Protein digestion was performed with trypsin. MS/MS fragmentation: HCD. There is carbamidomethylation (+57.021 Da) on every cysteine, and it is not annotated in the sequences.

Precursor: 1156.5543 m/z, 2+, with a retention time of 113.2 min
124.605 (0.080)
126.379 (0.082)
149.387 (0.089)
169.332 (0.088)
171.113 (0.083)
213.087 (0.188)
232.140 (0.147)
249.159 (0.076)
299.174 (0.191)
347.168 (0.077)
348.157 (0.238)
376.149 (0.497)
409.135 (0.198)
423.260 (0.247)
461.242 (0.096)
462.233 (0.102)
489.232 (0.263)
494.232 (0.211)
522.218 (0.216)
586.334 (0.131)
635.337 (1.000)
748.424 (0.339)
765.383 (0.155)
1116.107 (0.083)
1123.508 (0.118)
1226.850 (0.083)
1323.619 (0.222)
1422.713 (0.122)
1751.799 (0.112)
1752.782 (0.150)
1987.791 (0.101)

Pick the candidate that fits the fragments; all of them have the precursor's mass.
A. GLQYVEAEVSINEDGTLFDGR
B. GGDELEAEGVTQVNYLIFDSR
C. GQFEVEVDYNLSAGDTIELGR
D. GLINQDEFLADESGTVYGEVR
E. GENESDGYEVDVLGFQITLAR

GLQYVEAEVSINEDGTLFDGR, candidate A. Matched b and y ions by option: 11 for A, 0 for B, 1 for C, 1 for D and 0 for E.

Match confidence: very high
Assignments:
- 171.113: b2+
- 232.140: y2+
- 299.174: b3+
- 347.168: y3+
- 462.233: b4+
- 494.232: y4+
- 765.383: y7+
- 1123.508: y10+
- 1323.619: y12+
- 1422.713: y13+
- 1751.799: y16+